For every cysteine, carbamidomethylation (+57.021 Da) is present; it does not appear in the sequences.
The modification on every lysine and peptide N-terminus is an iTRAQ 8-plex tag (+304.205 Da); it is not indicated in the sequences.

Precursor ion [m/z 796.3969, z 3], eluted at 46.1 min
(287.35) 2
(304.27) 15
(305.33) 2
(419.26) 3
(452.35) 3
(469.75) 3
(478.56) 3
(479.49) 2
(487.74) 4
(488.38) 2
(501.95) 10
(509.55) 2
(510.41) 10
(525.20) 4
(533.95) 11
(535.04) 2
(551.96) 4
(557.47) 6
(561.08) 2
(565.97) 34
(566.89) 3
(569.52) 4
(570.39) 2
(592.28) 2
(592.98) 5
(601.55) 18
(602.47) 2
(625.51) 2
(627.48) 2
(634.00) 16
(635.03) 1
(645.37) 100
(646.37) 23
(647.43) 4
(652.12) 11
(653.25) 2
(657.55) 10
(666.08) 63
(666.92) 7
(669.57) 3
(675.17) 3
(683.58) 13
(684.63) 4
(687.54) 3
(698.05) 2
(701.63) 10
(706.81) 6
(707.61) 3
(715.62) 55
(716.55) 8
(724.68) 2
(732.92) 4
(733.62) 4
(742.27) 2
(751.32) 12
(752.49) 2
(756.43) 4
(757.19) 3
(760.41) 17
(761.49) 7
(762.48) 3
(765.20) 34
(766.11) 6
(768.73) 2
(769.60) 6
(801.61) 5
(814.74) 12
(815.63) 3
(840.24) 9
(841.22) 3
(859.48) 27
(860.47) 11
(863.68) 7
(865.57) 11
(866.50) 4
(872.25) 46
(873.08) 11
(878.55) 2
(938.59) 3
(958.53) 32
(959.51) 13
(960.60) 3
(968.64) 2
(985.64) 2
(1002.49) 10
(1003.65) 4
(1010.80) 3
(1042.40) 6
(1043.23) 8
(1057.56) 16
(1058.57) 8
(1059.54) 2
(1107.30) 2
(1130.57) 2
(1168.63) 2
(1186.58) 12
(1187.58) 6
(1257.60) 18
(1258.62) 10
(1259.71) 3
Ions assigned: 304.27 -> y2 | 419.26 -> y3 | 452.35 -> b1 | 501.95 -> b6(2+) | 565.97 -> b7(2+) | 601.55 -> b8(2+) | 645.37 -> y5 | 646.37 -> y5 M+1 | 666.08 -> b9(2+) | 715.62 -> b10(2+) | 760.41 -> y6 | 761.49 -> y6 M+1 | 765.20 -> b11(2+) | 814.74 -> b12(2+) | 859.48 -> y7 | 860.47 -> y7 M+1 | 865.57 -> b5 | 866.50 -> b5 M+1 | 872.25 -> b13(2+) | 958.53 -> y8 | 959.51 -> y8 M+1 | 968.64 -> y17(2+) | 1002.49 -> b6 | 1003.65 -> b6 M+1 | 1057.56 -> y9 | 1058.57 -> y9 M+1 | 1107.30 -> b17(2+) | 1168.63 -> y10-H2O | 1186.58 -> y10 | 1187.58 -> y10 M+1 | 1257.60 -> y11 | 1258.62 -> y11 M+1
Proposed sequence: M[Oxidation]TVVNHQAEVVVDPEDER
Chance of being right: 0.99
Mods: oxidation on M1
Formula: C93[13C]7H163N28[15N]O36S
Precursor error: -2.2 ppm
Matched intensity: 67%
Cleavages seen: 13 of 17
From protein: Bystin (Bysl, Q80WL2)
Order not shown by the fragments: T2-N5, P14-E15

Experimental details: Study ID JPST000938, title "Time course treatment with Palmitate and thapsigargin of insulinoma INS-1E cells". Sample organism: Rattus rattus. Recorded for this sample: material: INS-1E insulinoma cells; strain: INS-1E. The proteins were cleaved with trypsin. Peptides were fragmented with CID and the spectra were recorded on LTQ Orbitrap Velos. Low-resolution MS/MS; allow 0.5 m/z on fragment masses.